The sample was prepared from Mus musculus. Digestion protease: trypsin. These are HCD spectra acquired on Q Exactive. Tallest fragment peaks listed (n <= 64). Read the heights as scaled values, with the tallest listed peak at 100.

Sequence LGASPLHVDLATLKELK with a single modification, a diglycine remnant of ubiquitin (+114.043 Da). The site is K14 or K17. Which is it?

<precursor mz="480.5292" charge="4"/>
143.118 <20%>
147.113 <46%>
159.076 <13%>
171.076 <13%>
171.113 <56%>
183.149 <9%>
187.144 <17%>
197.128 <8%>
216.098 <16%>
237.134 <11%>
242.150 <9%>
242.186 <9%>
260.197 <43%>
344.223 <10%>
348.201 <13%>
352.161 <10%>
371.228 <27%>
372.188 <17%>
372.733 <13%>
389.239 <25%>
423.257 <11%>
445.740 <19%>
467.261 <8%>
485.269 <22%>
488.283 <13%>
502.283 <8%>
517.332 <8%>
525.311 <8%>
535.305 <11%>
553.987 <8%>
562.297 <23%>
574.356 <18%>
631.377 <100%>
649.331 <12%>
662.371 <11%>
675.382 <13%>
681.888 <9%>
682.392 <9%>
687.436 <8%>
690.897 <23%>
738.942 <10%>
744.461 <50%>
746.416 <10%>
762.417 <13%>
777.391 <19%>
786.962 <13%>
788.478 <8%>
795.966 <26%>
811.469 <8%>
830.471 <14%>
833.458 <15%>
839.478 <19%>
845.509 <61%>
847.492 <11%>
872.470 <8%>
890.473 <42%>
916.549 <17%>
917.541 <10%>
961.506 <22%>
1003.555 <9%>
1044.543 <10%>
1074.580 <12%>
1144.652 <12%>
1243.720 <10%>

Site assignment: K14 (LGASPLHVDLATLK[GG]ELK). y1 at 147.113, y2 at 260.197 and y3 at 389.239 will fit K14 but will not fit K17.

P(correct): 99%
Peak identities: a2 (143.118); y1 (147.113); int(AS) (159.076); b2 (171.113); int(GAS) (216.098); int(HV) (237.134); b3 (242.150); y2-H2O (242.186); y2 (260.197); int(PLH) (348.201); int(HVD) (352.161); y3-H2O (371.228); int(K[GG]E) (372.188); y5(2+) (372.733); y3 (389.239); y6(2+) (423.257); b9(2+) (445.740); int(LK[GG]E-H2O) (467.261); int(LK[GG]E) (485.269); b10(2+) (502.283); int(PLHVD) (562.297); y4 (631.377); int(PLHVDL) (675.382); y11-H2O(2+) (681.888); y11-H2O(2+) M+1 (682.392); y11(2+) (690.897); y5 (744.461); y13-H2O(2+) (786.962); y13(2+) (795.966); y14(2+) (839.478); y6 (845.509); b9-H2O (872.470); b9 (890.473); y7 (916.549); b10 (1003.555); b11 (1074.580); y9 (1144.652); y10 (1243.720)